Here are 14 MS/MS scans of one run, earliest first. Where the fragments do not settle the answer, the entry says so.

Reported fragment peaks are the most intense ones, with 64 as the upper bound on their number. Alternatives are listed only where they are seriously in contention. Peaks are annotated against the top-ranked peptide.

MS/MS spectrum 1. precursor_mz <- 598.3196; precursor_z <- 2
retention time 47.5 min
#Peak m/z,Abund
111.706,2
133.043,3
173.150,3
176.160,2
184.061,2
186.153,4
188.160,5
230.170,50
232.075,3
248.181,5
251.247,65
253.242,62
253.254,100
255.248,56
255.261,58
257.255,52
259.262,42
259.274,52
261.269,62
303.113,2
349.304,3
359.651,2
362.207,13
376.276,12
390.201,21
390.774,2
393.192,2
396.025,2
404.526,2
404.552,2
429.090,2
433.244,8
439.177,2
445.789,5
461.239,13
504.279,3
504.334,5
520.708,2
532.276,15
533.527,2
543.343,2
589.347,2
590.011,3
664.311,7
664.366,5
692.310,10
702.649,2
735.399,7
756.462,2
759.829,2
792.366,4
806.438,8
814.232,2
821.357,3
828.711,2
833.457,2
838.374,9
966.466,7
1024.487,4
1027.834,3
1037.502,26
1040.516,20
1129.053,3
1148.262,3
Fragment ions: 376.276: y1+ +K(+229.16), 664.366: y4+ +GC(+57.02)A, 735.399: y5+ +A, 806.438: y6+ +A, 390.201: b1+ +(+229.16)-C(+57.02), 461.239: b2+ +A, 532.276: b3+ +A, 362.207: a1+, 433.244: a2+, 504.279: a3+, 133.043: imm. C(cam), 230.170: whole tag
First choice: (+229.16)-C(+57.02)AAGC(+57.02)AK(+229.16)
Est. probability: 65%
Not ruled out: (+229.16)-C(+57.02)AAC(+57.02)GAK(+229.16) (confidence 25%)
Two adjacent residues could be the other way round.

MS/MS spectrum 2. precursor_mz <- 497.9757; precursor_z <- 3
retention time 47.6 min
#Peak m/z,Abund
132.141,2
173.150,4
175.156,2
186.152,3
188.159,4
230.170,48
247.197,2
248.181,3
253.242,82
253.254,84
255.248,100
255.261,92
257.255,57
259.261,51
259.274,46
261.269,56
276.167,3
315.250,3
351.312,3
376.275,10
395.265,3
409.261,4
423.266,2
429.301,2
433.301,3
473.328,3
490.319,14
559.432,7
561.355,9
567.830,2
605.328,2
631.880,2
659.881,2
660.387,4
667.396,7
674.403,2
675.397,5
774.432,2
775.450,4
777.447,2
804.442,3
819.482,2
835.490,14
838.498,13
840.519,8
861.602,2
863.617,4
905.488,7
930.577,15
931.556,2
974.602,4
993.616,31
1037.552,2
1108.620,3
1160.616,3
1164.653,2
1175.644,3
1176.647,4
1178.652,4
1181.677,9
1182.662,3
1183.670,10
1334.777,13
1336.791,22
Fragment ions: 376.275: y1+ +K(+229.16), 433.301: y2+ +G, 490.319: y3+ +G, 561.355: y4+ +A, 675.397: y5+ +N, 804.442: y6+ +E, 905.488: y7+ +T, 409.261: b3++ +(+229.16)-K(+229.16)TE, 931.556: b4+ +N, 559.432: a1+, 230.170: whole tag
First choice: (+229.16)-K(+229.16)TENAGGK(+229.16)
Est. probability: 90%
Not ruled out: none in contention

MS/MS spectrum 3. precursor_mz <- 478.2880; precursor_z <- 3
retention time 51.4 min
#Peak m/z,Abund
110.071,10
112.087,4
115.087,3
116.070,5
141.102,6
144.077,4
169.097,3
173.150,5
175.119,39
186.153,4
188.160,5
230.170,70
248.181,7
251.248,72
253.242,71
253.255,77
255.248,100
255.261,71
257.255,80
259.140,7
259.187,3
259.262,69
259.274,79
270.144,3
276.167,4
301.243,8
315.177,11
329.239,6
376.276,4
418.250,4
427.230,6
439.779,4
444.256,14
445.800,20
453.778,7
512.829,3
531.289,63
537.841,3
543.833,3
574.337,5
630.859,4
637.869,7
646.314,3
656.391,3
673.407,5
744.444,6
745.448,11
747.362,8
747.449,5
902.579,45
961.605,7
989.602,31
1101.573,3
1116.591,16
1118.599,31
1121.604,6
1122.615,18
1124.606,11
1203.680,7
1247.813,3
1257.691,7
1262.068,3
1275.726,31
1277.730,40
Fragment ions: 175.119: y1+ +R, 276.167: y2+ +T, 444.256: y4+ +PA, 531.289: y5+ +S, 646.314: y6+ +D, 747.362: y7+ +T, 329.239: b1+ +(+229.16)-V, 902.579: b4+ +K(+229.16)TD, 989.602: b5+ +S, 543.833: b6++ +P, 259.140: y2-NH3+, 427.230: y4-NH3+, 301.243: a1+, 961.605: a5+, 112.087: imm. R-NH3, 230.170: whole tag
First choice: (+229.16)-VK(+229.16)TDSPATR
Est. probability: 99%
Not ruled out: none in contention

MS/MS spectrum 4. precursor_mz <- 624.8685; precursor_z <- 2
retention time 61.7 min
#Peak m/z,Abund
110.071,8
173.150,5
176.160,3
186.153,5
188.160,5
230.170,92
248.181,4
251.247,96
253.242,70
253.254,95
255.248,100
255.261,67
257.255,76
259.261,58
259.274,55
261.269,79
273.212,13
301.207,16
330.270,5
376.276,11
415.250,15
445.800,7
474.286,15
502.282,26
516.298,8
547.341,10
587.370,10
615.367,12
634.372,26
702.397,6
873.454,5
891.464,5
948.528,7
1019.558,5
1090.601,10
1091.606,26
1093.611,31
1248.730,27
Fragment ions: 376.276: y1+ +K(+229.16), 547.341: y3+ +GN, 634.372: y4+ +S, 948.528: y7+ +NSI, 301.207: b1+ +(+229.16)-A, 415.250: b2+ +N, 502.282: b3+ +S, 615.367: b4+ +I, 702.397: b5+ +S, 873.454: b7+ +GN, 273.212: a1+, 474.286: a3+, 587.370: a4+, 1248.730: p+, 230.170: whole tag
First choice: (+229.16)-ANSISGNK(+229.16)
Est. probability: 90%
Not ruled out: none in contention

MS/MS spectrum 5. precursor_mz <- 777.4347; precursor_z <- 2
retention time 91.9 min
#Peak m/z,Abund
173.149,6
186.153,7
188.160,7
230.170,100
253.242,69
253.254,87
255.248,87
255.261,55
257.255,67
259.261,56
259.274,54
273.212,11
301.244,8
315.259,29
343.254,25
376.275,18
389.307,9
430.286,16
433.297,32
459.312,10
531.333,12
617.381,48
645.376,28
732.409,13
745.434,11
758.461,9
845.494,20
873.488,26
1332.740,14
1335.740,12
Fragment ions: 376.275: y1+ +K(+229.16), 343.254: b1+ +(+229.16)-L, 430.286: b2+ +S, 531.333: b3+ +T, 645.376: b4+ +N, 758.461: b5+ +I, 873.488: b6+ +D, 459.312: y2-CH4SO+, 732.409: y5-CH4SO+, 315.259: a1+, 617.381: a4+, 845.494: a6+, 745.434: p-CH4SO++, 230.170: whole tag
First choice: (+229.16)-LSTNIDGTM(+15.99)K(+229.16)
Est. probability: 99%
Not ruled out: none in contention

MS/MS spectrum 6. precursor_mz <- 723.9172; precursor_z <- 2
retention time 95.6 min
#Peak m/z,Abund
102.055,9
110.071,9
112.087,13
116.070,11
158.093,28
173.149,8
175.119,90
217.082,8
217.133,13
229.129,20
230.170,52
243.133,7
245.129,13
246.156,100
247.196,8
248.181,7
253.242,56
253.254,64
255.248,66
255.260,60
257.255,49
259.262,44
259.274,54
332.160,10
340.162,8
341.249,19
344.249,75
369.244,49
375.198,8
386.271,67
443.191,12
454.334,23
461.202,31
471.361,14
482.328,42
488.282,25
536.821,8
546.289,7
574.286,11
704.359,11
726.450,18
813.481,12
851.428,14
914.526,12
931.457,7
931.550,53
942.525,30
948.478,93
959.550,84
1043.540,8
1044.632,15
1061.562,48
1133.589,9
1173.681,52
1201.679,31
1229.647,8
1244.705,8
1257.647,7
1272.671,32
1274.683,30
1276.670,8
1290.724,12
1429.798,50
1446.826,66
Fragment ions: 175.119: y1+ +R, 246.156: y2+ +A, 375.198: y3+ +E, 488.282: y4+ +I, 704.359: y6+ +SE, 851.428: y7+ +F, 948.478: y8+ +P, 1061.562: y9+ +I, 386.271: b1+ +(+229.16)-R, 959.550: b6+, 536.821: b7++ +I, 1201.679: b8+ +E, 158.093: y1-NH3+, 229.129: y2-NH3+, 931.457: y8-NH3+, 482.328: b2-NH3+, 726.450: b4-NH3+, 813.481: b5-NH3+, 942.525: b6-NH3+, 471.361: a2+, 931.550: a6+, 1173.681: a8+, 1446.826: p+, 332.160: PFS internal, 461.202: PFSE internal, 574.286: PFSEI internal, 102.055: imm. E, 112.087: imm. R-NH3, 230.170: whole tag
First choice: (+229.16)-RIPFSEIEAR
Est. probability: 99%
Not ruled out: none in contention

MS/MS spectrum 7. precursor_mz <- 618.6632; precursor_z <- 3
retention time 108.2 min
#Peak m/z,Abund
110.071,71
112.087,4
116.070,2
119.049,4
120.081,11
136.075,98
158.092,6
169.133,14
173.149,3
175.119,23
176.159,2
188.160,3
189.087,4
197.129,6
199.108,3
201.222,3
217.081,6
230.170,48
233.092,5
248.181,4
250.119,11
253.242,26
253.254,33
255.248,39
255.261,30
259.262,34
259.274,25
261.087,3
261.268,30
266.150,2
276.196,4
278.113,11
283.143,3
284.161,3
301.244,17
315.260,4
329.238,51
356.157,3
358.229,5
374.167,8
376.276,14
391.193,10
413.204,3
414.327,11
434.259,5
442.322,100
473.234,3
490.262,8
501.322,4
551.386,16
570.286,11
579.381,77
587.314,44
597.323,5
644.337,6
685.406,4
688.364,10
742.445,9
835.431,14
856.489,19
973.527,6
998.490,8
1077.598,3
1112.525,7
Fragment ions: 175.119: y1+ +R, 391.193: y3+ +SE, 490.262: y4+ +V, 587.314: y5+ +P, 688.364: y6+ +T, 835.431: y7+ +F, 998.490: y8+ +Y, 329.238: b1+ +(+229.16)-V, 442.322: b2+ +I, 579.381: b3+ +H, 742.445: b4+ +Y, 856.489: b5+ +N, 158.092: y1-NH3+, 374.167: y3-NH3+, 473.234: y4-NH3+, 570.286: y5-NH3+, 301.244: a1+, 414.327: a2+, 551.386: a3+, 169.133: PV-CO internal, 189.087: SE-CO internal, 197.129: PV internal, 199.108: TP internal, 217.081: SE internal, 250.119: YN-CO internal, 266.150: PVS-H2O internal, 278.113: YN internal, 284.161: PVS internal, 413.204: PVSE internal, 110.071: imm. H, 112.087: imm. R-NH3, 120.081: imm. F, 136.075: imm. Y, 230.170: whole tag
First choice: (+229.16)-VIHYNYFTPVSER
Est. probability: 99%
Not ruled out: none in contention

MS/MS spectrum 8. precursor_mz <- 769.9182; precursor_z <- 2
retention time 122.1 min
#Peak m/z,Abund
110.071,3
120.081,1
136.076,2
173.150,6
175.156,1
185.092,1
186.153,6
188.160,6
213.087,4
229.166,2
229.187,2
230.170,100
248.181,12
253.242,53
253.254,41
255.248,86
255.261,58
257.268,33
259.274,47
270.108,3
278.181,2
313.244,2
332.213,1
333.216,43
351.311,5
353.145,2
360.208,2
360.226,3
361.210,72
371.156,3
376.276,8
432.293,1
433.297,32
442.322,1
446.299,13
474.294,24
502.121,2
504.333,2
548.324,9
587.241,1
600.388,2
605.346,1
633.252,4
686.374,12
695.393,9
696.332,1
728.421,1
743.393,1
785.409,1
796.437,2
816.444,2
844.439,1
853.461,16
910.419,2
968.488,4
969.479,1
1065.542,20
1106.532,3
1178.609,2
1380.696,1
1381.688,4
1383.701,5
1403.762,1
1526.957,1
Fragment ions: 376.276: y1+ +K(+229.16), 433.297: y2+ +G, 548.324: y3+ +D, 695.393: y4+ +F, 796.437: y5+ +T, 853.461: y6+ +G, 968.488: y7+ +D, 1065.542: y8+ +P, 361.210: b1+ +(+229.16)-M, 474.294: b2+ +L, 686.374: b4+ +PD, 743.393: b5+ +G, 844.439: b6+ +T, 1106.532: b8+ +FD, 333.216: a1+, 446.299: a2+, 816.444: a6+, 270.108: PDG internal, 371.156: PDGT internal, 633.252: PDGTFD internal, 120.081: imm. F, 230.170: whole tag
First choice: (+229.16)-MLPDGTFDGK(+229.16)
Est. probability: 99%
Not ruled out: none in contention

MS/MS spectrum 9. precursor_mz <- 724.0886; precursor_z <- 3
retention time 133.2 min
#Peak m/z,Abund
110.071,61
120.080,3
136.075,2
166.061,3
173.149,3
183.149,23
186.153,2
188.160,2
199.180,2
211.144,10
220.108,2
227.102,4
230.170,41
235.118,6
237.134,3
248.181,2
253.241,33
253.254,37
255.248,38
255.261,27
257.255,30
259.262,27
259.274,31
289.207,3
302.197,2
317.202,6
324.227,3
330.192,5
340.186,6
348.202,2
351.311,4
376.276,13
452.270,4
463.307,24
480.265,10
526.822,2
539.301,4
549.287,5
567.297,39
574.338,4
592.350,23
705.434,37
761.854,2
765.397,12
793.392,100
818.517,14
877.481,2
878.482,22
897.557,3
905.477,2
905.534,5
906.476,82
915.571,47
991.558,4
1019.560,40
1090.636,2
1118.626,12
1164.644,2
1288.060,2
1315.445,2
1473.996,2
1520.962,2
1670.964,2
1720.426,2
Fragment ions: 376.276: y1+ +K(+229.16), 463.307: y2+ +S, 592.350: y3+ +E, 705.434: y4+ +L, 818.517: y5+ +I, 915.571: y6+ +P, 526.822: y7++ +H, 317.202: b1+ +(+229.16)-S, 480.265: b2+ +Y, 567.297: b3+ +S, 793.392: b5+ +PE, 906.476: b6+ +L, 1019.560: b7+ +I, 1118.626: b8+ +V, 574.338: y3-H2O+, 897.557: y6-H2O+, 549.287: b3-H2O+, 289.207: a1+, 452.270: a2+, 539.301: a3+, 765.397: a5+, 878.482: a6+, 1090.636: a8+, 183.149: PI-CO internal, 211.144: PI internal, 227.102: PE internal, 235.118: HP internal, 237.134: VH internal, 324.227: PIL internal, 340.186: PEL internal, 348.202: HPI internal, 110.071: imm. H, 136.075: imm. Y, 230.170: whole tag
First choice: (+229.16)-SYSPELIVHPILESK(+229.16)
Est. probability: 99%
Not ruled out: none in contention

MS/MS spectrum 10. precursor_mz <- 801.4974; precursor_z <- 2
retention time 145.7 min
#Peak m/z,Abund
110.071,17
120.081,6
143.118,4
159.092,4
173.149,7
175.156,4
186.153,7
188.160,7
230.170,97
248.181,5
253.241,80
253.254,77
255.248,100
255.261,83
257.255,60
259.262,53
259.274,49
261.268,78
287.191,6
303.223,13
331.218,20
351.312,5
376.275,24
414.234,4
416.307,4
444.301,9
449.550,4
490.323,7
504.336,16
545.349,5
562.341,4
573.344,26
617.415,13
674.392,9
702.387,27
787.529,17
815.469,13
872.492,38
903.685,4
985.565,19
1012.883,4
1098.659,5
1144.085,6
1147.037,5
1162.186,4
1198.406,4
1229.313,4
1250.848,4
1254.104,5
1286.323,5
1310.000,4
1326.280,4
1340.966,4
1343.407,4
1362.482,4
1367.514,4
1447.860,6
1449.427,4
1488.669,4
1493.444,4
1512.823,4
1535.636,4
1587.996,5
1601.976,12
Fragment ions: 376.275: y1+ +K(+229.16), 504.336: y2+ +Q, 617.415: y3+ +L, 787.529: y5+ +GL, 331.218: b1+ +(+229.16)-T, 444.301: b2+ +L, 573.344: b3+ +E, 702.387: b4+ +E, 815.469: b5+ +L, 872.492: b6+ +G, 1098.659: b8+ +LL, 303.223: a1+, 416.307: a2+, 545.349: a3+, 674.392: a4+, 230.170: whole tag
First choice: (+229.16)-TLEELGLLQK(+229.16)
Est. probability: 99%
Not ruled out: none in contention

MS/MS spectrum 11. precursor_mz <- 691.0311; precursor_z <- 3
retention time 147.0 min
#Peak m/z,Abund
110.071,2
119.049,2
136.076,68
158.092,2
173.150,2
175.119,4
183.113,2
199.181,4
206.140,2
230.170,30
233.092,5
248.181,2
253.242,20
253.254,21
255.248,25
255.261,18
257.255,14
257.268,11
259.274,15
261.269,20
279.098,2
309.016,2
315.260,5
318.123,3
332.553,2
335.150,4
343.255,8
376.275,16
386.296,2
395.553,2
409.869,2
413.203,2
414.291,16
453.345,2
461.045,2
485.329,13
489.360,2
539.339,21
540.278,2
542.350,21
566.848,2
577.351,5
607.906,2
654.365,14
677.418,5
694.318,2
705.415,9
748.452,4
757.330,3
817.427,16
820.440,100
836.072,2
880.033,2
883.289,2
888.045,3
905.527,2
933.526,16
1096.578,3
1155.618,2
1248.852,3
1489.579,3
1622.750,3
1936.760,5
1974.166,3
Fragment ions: 376.275: y1+ +K(+229.16), 539.339: y2+ +Y, 654.365: y3+ +D, 817.427: y4+ +Y, 343.255: b1+ +(+229.16)-L, 414.291: b2+ +A, 485.329: b3+ +A, 542.350: b4+ +G, 705.415: b5+ +Y, 820.440: b6+ +D, 933.526: b7+ +L, 1096.578: b8+ +Y, 315.260: a1+, 386.296: a2+, 677.418: a5+, 905.527: a7+, 279.098: YD internal, 136.076: imm. Y, 230.170: whole tag
First choice: (+229.16)-LAAGYDLYSAYDYK(+229.16)
Est. probability: 99%
Not ruled out: none in contention

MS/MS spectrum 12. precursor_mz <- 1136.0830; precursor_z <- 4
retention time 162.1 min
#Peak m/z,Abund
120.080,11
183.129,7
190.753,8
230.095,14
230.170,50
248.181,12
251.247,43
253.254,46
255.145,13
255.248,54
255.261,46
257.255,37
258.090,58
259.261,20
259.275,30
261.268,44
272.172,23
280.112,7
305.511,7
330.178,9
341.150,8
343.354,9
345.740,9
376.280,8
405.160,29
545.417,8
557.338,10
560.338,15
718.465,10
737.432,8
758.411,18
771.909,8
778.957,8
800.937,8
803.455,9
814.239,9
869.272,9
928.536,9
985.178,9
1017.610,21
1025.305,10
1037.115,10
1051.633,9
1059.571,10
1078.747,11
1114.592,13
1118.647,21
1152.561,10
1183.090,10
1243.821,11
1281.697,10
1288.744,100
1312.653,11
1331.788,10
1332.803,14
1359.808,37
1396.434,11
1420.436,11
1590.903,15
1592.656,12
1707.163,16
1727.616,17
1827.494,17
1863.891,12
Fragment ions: 272.172: y2+ +PR, 557.338: y5+ +LTA, 758.411: y7+ +SN, 1114.592: y10+ +NIE, 800.937: y12++ +K(+229.16)E, 718.465: b2+ +(+229.16)-K(+229.16)M, 1017.610: b5+ +VAE, 1118.647: b6+ +T, 1359.808: b9+ +LGA, 255.145: y2-NH3+, 120.080: imm. F, 230.170: whole tag
First choice: (+229.16)-K(+229.16)MVAETLGAPC(+57.02)FFSLQVEDEDDK(+229.16)ENIESNLTAPR
Est. probability: 90%
Not ruled out: none in contention

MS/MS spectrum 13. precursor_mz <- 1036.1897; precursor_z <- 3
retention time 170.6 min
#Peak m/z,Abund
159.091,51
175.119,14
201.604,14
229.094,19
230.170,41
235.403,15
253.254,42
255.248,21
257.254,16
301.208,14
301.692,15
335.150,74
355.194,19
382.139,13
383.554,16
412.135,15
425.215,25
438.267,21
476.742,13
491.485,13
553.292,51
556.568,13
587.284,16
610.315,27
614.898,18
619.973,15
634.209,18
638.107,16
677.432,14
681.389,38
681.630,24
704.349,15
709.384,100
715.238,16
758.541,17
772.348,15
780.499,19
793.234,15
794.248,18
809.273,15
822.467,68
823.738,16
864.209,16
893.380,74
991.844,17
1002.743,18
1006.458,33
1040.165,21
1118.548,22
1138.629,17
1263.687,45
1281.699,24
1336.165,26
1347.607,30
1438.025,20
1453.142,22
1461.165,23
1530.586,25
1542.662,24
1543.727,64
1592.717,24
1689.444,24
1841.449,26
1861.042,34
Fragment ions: 175.119: y1+ +R, 335.150: y2+ +C(+57.02), 893.380: y8+, 1006.458: y9+ +I, 301.208: b1+ +(+229.16)-A, 438.267: b2+ +H, 553.292: b3+ +D, 610.315: b4+ +G, 709.384: b5+ +V, 355.194: b5++, 822.467: b6+ +I, 1263.687: b10+, 382.139: y7-NH3++, 681.389: a5+, 229.094: NN internal, 425.215: NPVN internal, 159.091: imm. W, 230.170: whole tag
First choice: (+229.16)-AHDGVILNVDWNPVNNLILSGGEDC(+57.02)R
Est. probability: 99%
Not ruled out: none in contention

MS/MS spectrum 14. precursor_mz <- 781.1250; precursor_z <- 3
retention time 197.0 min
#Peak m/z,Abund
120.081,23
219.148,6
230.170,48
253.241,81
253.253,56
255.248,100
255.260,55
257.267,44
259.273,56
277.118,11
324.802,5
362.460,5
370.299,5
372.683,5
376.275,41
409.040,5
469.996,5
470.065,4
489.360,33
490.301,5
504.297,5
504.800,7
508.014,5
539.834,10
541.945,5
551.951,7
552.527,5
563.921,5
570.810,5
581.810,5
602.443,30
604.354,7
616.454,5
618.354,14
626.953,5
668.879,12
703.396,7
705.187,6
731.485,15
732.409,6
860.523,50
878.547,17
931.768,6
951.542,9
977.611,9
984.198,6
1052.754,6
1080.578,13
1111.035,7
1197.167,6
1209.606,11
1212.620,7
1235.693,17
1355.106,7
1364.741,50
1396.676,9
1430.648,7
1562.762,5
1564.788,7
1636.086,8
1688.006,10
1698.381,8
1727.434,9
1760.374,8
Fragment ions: 376.275: y1+ +K(+229.16), 489.360: y2+ +I, 602.443: y3+ +L, 731.485: y4+ +E, 878.547: y5+ +F, 977.611: y6+ +V, 860.523: b4+, 504.297: b5++ +F, 1235.693: b7+ +VE, 618.354: b7++, 1364.741: b8+ +E, 732.409: b9++ +V, 616.454: a2+, 120.081: imm. F, 230.170: whole tag
First choice: (+229.16)-GK(+229.16)TDFVEEVFELIK(+229.16)
Est. probability: 98%
Not ruled out: none in contention

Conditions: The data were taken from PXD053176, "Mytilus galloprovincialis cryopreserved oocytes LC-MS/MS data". Species: Mytilus galloprovincialis. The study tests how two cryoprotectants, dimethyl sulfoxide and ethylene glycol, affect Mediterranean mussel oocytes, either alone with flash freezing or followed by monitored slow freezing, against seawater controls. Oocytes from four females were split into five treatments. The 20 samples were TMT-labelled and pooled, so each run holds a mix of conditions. Cleavage enzyme: trypsin. Acquisition instrument: LTQ Orbitrap Elite.